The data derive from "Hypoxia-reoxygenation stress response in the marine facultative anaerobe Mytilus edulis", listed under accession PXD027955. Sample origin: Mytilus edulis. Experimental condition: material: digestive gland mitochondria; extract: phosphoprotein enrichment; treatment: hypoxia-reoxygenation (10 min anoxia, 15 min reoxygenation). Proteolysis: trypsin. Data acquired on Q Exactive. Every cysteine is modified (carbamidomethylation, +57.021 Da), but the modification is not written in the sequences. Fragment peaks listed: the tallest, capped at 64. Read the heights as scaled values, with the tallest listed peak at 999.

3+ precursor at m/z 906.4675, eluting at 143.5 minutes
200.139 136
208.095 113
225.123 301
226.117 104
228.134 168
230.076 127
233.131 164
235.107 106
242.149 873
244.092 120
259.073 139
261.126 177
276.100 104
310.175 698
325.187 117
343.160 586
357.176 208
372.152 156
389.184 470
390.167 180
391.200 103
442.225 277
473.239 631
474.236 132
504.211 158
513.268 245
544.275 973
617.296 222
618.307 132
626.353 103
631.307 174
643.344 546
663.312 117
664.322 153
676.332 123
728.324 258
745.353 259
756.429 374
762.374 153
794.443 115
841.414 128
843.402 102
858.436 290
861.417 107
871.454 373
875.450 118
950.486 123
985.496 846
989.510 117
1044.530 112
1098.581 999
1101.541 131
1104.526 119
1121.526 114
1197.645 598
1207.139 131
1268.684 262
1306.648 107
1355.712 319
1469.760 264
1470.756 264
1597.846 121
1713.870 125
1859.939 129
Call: LQM[Oxidation]LENIFDKNSAVLNDIVAYYK (almost certain)
Molecular formula: C123H193N29O38S | Calculated monoisotopic mass: 2716.3782 Da | Mass error: +0.9 ppm | Explained intensity: 80% | Backbone bonds with an ion: 18 of 22 | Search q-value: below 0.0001
Fragment annotation: 200.139 (NI-CO internal) | 225.123 (b2-NH3) | 228.134 (NI internal) | 230.076 (ND internal) | 233.131 (M[Oxidation]L-CO internal) | 235.107 (AY internal) | 242.149 (b2) | 244.092 (EN internal) | 261.126 (M[Oxidation]L internal) | 276.100 (QM[Oxidation] internal) | 310.175 (y2) | 325.187 (b3-CH4SO) | 343.160 (LND internal) | 357.176 (LEN internal) | 389.184 (b3) | 390.167 (M[Oxidation]LE internal) | 391.200 (FDK internal) | 442.225 (VLND internal) | 473.239 (y3) | 504.211 (M[Oxidation]LEN internal) | 544.275 (y4) | 631.307 (b5) | 643.344 (y5) | 728.324 (b6-NH3) | 745.353 (b6) | 756.429 (y6) | 794.443 (b7-CH4SO) | 841.414 (b7-NH3) | 858.436 (b7) | 871.454 (y7) | 985.496 (y8) | 1098.581 (y9) | 1197.645 (y10) | 1268.684 (y11) | 1355.712 (y12) | 1469.760 (y13) | 1470.756 (y13+i) | 1597.846 (y14) | 1859.939 (y16)